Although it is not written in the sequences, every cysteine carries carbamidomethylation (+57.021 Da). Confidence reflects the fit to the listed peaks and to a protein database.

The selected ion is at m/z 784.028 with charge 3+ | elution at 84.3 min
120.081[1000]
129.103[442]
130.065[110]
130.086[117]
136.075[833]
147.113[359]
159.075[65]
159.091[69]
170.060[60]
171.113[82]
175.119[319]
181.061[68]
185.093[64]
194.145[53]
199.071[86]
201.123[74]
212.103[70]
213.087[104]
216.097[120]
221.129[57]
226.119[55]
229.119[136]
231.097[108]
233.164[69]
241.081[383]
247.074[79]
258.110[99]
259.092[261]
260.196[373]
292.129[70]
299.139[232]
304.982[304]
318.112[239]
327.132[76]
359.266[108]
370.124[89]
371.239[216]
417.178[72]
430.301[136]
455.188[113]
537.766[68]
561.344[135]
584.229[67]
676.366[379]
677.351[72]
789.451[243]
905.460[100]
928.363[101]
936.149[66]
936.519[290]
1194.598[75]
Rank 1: YYQSEEQVEEEFLDMAVLK
Confidence in the match: confident
Modifications: none; Formula: C105H156N22O37S; Explained intensity: 75%; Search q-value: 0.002; From protein: DNA replication licensing factor MCM4 (Mcm4, P49717); Precursor neutral mass: 2349.062 Da; Termini: one end was not made by the enzyme; Order not shown by the fragments: S4-Q7, V8-E9
What each peak is: 147.11: y1+, 260.20: y2+, 359.27: y3+, 430.30: y4+, 561.34: y5+, 676.37: y6+, 789.45: y7+, 936.52: y8+, 1194.60: y10+, 327.13: b2+, 455.19: b3+, 928.36: b7+, 129.10: y1-H2O+, 130.09: y1-NH3+, 299.14: a2+, 171.11: AV internal, 201.12: VE-CO internal, 216.10: QS internal, 229.12: VE internal, 231.10: EE-CO internal, 241.08: EE-H2O internal, 247.07: DM internal, 258.11: EQ internal, 259.09: EE internal, 292.13: YQ internal, 318.11: DMA internal, 417.18: DMAV internal, 120.08: imm(F), 136.08: imm(Y)

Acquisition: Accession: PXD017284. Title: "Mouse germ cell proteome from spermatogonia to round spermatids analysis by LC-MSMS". Source organism: Mus musculus. The proteins were cleaved with trypsin. Acquired on Q Exactive HF with HCD.